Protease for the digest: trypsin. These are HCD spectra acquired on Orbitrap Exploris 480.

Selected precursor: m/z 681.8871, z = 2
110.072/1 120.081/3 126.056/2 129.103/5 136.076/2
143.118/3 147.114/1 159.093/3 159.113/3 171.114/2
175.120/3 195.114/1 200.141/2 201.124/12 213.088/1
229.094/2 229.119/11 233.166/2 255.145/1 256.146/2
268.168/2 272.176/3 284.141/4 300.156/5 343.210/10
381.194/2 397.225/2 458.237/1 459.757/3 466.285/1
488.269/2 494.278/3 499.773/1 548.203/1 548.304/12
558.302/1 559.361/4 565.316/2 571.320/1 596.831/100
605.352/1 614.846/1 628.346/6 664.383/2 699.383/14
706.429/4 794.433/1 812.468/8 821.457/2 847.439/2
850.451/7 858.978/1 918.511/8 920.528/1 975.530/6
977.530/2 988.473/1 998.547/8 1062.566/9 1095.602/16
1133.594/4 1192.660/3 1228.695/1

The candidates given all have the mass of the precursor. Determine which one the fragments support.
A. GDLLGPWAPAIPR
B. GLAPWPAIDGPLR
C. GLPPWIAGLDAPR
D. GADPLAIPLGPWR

Choice C (GLPPWIAGLDAPR).

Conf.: very high, 99%
Assigned peaks: 596.83 = y(11)^2; 1095.60 = y(10); 699.38 = y(7); 201.12 = LD-CO internal; 548.30 = y(10)^2; 229.12 = LD internal; 343.21 = y(3); 812.47 = y(8); 998.55 = y(9); 628.35 = y(6); 300.16 = LDA internal; 284.14 = PW internal; 143.12 = a(2); 175.12 = y(1); 494.28 = LPPW internal; 159.09 = immonium W; 1192.66 = y(11); 272.18 = y(2); 381.19 = PPW internal; 664.38 = b(6); 397.23 = PWI internal; 256.15 = PW-CO internal; 565.32 = PPWIA internal; 268.17 = b(3); 171.11 = b(2); 458.24 = y(4); 255.15 = y(2)-NH3; 195.11 = PP internal; 571.32 = y(5); 499.77 = y(9)^2